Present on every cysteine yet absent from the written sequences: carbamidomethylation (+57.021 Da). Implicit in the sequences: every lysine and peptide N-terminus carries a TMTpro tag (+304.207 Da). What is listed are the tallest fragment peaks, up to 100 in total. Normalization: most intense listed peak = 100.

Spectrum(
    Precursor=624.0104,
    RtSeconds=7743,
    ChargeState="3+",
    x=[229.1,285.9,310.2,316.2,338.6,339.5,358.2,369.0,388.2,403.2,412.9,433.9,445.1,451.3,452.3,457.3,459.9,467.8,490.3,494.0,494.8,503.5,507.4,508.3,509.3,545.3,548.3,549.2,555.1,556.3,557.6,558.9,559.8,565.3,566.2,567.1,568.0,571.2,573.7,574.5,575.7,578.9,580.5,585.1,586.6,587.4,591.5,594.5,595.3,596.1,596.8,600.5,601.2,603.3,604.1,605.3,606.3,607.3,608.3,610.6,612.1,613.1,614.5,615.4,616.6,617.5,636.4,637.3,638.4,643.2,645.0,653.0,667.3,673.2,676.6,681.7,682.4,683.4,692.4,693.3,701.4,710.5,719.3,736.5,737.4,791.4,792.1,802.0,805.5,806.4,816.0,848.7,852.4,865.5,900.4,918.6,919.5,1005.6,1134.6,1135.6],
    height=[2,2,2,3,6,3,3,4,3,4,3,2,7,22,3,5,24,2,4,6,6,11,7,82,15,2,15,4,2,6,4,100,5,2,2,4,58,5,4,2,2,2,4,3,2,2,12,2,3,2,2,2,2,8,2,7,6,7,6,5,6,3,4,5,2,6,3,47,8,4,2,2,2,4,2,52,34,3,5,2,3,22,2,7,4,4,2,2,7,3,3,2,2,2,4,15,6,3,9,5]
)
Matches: {"NEAWLSEVEGK": "99%"}
Monoisotopic mass: 1869.0129 Da; Error: -1.9 ppm; Matched intensity: 65%; Cleavages seen: 8 of 10; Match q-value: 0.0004; Precursor neutral mass: 1869.009 Da; Residues whose order the peaks leave open: N1-E2, A3-W4
Explained peaks: y1 (451.3), y1 M+1 (452.3), b5^2 (459.9), y2-H2O (490.3), b6^2 (503.5), y2 (508.3), y2 M+1 (509.3), b2 (548.3), b2 M+1 (549.2), b7-H2O^2 (558.9), b7^2 (568.0), a3 (591.5), y3 (637.3), y3 M+1 (638.4), b9^2 (681.7), b10^2 (710.5), y4 (736.5), y4 M+1 (737.4), b4 (805.5), b4 M+1 (806.4), b5 (918.6), b5 M+1 (919.5), b6 (1005.6), b7 (1134.6), b7 M+1 (1135.6)

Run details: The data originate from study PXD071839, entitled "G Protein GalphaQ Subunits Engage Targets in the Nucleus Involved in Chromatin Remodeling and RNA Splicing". The analysed material came from Homo sapiens. Experimental condition: strain: HEK293A; material: cells; extract: streptavidin pulldown of biotinylated proteins; multiplexed conditions: Galphaq(Q209L)-TurboID, Galphaq(wild type)-TurboID, TurboID-CaaX control. The peptides come from proteins digested with trypsin. Instrument: Orbitrap Fusion (fragmentation by CID). The fragment scans are low resolution (about ±0.5 m/z).